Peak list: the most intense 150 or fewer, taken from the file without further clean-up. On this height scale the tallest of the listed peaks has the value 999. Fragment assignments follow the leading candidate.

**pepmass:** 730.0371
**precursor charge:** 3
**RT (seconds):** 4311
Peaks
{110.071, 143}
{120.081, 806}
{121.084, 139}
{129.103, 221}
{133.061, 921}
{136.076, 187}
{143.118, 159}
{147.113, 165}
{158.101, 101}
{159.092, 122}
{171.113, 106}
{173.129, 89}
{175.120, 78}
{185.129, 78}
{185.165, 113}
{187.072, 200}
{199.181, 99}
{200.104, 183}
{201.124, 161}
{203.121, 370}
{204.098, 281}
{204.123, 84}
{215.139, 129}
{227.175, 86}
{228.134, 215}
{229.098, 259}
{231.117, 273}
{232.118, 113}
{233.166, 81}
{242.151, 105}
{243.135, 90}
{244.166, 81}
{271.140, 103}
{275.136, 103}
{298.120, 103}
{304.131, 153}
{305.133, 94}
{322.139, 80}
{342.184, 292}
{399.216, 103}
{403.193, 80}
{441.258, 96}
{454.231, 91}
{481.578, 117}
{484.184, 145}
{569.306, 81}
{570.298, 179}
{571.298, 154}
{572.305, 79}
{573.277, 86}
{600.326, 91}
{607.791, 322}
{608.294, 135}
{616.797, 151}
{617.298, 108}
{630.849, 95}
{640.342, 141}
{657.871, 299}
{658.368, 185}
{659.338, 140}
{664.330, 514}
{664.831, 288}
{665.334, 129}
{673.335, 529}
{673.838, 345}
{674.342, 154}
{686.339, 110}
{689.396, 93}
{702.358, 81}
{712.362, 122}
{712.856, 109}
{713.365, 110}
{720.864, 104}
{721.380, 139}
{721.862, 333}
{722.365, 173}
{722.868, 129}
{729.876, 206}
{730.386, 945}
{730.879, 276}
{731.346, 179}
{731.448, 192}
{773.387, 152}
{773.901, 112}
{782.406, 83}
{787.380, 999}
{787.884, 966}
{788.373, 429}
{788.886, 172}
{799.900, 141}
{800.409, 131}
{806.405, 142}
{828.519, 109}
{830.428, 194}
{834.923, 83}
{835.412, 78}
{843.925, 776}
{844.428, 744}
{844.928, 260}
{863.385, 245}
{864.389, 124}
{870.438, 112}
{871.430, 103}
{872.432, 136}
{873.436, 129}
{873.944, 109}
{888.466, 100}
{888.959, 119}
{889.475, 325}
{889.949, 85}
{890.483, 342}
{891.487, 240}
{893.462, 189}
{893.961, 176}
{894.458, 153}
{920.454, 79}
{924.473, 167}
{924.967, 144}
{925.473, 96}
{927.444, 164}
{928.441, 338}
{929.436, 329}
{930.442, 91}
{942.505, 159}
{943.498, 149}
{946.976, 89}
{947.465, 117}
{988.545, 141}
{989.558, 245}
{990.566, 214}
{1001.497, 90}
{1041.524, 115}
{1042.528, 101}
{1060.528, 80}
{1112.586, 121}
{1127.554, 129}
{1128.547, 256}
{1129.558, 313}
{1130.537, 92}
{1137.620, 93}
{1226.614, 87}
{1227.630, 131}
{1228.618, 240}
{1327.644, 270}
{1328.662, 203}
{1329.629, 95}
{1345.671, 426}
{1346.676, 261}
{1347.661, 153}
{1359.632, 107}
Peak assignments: 133.061 = y1; 204.098 = y2; 275.136 = y3; 403.193 = y4; 171.113 = b2; 242.151 = b3; 1001.497 = b9; 573.277 = b11^2; 616.797 = b12^2; 1345.671 = b13; 673.335 = b13^2; 721.862 = b14^2; 787.380 = b15^2; 843.925 = b16^2; 893.462 = b17^2; 187.072 = y2-NH3; 1112.586 = y11-H2O; 872.432 = y17-NH3^2; 1127.554 = b11-H2O; 607.791 = b12-H2O^2; 1327.644 = b13-H2O; 664.330 = b13-H2O^2; 834.923 = b16-H2O^2; 143.118 = a2; 271.140 = QAA internal; 342.184 = IPM internal; 110.071 = imm H; 159.092 = imm W; 608.294 = b12-H2O^2 isotope; 617.298 = b12^2 isotope; 664.831 = b13-H2O^2 isotope; 665.334 = b13-H2O^2 2nd isotope; 673.838 = b13^2 isotope; 674.342 = b13^2 2nd isotope; 722.365 = b14^2 isotope; 722.868 = b14^2 2nd isotope; 787.884 = b15^2 isotope; 844.428 = b16^2 isotope; 844.928 = b16^2 2nd isotope; 893.961 = b17^2 isotope; 894.458 = b17^2 2nd isotope; 1346.676 = b13 isotope
Peptide call: AVAWLHDHAGSSIPMLVQAAN
ID confidence: almost certain, 99%
Alternative assignments: none close
Modified residues: none; Chemical formula: C97H150N28O28S; Cleavages seen: 13 of 20; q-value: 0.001; Protein: von Willebrand factor A domain-containing protein 5A (Vwa5a, Q99KC8); Location: 759-779; Protein's organism: Mus musculus; Observed mass: 2187.089 Da; Order not fixed by the main ion series: A1-V2, W4-A9, G10-S11

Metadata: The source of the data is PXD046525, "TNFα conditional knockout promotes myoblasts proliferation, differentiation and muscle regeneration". Sample species: Mus musculus. Sample details: material: primary myoblasts; genotype: floxed control (Tnf flox); time: 2 days differentiation; extract: cytoplasmic protein fraction. Proteolytic enzyme: trypsin. Setup: Orbitrap Exploris 480, HCD.